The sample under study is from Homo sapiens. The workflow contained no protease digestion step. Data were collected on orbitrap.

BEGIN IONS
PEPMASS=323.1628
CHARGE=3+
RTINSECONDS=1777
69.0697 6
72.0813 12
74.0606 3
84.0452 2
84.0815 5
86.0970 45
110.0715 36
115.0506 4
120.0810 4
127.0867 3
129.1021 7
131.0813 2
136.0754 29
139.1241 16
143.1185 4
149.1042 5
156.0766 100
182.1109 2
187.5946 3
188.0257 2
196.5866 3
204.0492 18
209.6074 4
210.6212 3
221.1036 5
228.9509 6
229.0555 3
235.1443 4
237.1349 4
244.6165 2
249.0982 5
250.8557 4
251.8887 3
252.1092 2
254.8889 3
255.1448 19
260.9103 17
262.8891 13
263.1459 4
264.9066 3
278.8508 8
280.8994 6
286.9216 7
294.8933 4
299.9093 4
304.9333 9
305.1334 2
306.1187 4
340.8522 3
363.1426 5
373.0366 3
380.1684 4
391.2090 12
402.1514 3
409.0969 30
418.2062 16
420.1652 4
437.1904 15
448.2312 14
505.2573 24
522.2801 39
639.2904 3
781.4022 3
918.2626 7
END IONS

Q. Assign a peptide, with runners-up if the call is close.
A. GQHGGIYVH
Match probability: 0.99
Next best: none found

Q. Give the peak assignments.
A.
156.08,y1
255.14,y2
418.21,y3
209.61,y3²⁺
380.17,b4
437.19,b5
237.13,y2-H2O
305.13,b3-H2O
306.12,b3-NH3
363.14,b4-NH3
420.17,b5-NH3
115.05,int. GG
252.11,int. HGG
72.08,immonium V
84.05,immonium Q-NH3
86.10,immonium L/I
110.07,immonium H
136.08,immonium Y

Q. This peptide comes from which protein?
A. F-box only protein 11 (FBXO11, Q86XK2), residues 592 to 600.

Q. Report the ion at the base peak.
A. The peak at m/z 156.0766 is the ion y1, which here means the last residue (H), charge 1+.